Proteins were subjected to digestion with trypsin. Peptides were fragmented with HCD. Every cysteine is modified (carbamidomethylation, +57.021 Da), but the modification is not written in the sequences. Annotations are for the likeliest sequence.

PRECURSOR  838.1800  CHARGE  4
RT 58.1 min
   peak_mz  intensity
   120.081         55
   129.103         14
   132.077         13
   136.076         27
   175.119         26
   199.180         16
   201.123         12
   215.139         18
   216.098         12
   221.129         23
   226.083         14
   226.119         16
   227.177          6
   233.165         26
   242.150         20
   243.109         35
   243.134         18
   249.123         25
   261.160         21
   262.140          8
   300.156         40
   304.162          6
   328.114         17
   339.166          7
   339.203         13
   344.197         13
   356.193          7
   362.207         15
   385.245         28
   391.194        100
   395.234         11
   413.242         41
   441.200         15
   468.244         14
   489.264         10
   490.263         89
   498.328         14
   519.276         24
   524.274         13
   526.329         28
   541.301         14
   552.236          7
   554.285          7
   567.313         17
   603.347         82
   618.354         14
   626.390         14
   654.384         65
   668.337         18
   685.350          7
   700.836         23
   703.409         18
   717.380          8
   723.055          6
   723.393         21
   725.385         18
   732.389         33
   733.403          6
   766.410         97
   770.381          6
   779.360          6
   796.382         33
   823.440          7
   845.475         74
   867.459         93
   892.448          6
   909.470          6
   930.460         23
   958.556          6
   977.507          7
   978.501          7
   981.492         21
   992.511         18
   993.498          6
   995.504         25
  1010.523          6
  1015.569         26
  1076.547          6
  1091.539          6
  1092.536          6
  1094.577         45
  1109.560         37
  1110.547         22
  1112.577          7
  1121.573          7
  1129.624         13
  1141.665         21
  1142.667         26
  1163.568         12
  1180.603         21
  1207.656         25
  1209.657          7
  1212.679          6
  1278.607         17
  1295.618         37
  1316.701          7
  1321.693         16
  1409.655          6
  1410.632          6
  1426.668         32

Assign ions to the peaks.
391.194 -> y3, 766.410 -> y6, 867.459 -> y7, 490.263 -> y4, 603.347 -> y5, 654.384 -> b6, 120.081 -> immonium F, 1094.577 -> b10, 413.242 -> b4, 300.156 -> b3, 1109.560 -> y9, 1295.618 -> y11, 243.109 -> internal-NQ, 1426.668 -> y12, 526.329 -> b5, 385.245 -> a4, 136.076 -> immonium Y, 175.119 -> y1, 233.165 -> internal-FI-CO, 1207.656 -> b11, 249.123 -> internal-TF, 221.129 -> internal-TF-CO, 981.492 -> b9, 261.160 -> internal-FI, 1180.603 -> y10, 242.150 -> internal-IQ, 215.139 -> a2, 243.134 -> b2, 328.114 -> internal-PDD, 1278.607 -> y11-NH3, 1321.693 -> b12, 226.119 -> internal-QP, 199.180 -> internal-LI-CO, 362.207 -> internal-LTF, 441.200 -> internal-PDDL, 498.328 -> a5, 626.390 -> a6, 339.203 -> internal-IQP, 344.197 -> internal-LTF-H2O, 1163.568 -> y10-NH3, 395.234 -> b4-H2O, 554.285 -> internal-PDDLI, 977.507 -> y8-H2O, 356.193 -> internal-INQ, 227.177 -> internal-LI, 1092.536 -> y9-NH3, 1091.539 -> y9-H2O, 304.162 -> y2, 770.381 -> y13++

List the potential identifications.
1. LEGLIQPDDLINQLTFIMDANQTYLVSER, probability 99%

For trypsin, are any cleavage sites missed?
None were missed.

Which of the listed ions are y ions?
y1, y2, y3, y4, y5, y6, y7, y9, y10, y11, y12 and y13.